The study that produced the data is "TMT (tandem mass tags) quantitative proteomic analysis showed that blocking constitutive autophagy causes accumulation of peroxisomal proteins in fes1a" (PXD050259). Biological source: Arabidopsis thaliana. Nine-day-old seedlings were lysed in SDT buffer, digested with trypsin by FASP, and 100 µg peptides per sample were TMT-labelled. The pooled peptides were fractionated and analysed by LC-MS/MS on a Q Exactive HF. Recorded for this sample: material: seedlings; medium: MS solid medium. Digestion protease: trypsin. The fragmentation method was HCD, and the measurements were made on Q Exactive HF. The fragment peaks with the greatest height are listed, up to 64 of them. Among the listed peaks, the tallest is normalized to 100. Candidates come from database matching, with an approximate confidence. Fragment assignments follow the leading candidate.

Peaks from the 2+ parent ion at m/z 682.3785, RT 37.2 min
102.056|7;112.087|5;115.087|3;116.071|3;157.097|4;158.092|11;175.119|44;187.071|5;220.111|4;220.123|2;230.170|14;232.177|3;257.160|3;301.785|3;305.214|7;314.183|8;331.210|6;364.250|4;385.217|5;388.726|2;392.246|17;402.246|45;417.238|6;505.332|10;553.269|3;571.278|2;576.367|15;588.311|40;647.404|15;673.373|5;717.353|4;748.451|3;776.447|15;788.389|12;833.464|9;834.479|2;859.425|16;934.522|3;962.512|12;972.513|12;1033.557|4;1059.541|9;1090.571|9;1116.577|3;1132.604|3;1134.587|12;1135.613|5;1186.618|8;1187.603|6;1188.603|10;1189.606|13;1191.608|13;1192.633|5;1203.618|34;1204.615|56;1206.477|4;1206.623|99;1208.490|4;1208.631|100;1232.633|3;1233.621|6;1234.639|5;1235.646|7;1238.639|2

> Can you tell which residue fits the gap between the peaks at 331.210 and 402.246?
The spacing of 71.036 matches alanine (A), whose residue mass is 71.037.

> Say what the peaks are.
102.056,imm. E
112.087,imm. R-NH3
158.092,y1-NH3
175.119,y1
257.160,y2-NH3
305.214,tag ion
314.183,y3-NH3
331.210,y3
364.250,a1
385.217,y4-NH3
392.246,b1
402.246,y4
505.332,b2
571.278,y6-NH3
576.367,b3
588.311,y6
647.404,b4
673.373,prec-H2O²⁺
717.353,y7
748.451,a5
776.447,b5
788.389,y8
833.464,b6
859.425,y9
934.522,a7
962.512,b7
972.513,y10
1033.557,b8
1090.571,b9

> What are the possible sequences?
1. [+304.2071]-SLAAEGEAGVR | 99%

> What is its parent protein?
Glycolate oxidase 1 (GLO1, Q9LRR9), residues 314 to 324; it is shared, with other genes numbering 5.

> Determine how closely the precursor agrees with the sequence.
Compared with the calculated m/z (682.3787), the error amounts to -0.2 ppm.

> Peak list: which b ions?
b1, b2, b3, b4, b5, b6, b7, b8 and b9.

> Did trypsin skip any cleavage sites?
Count: 0.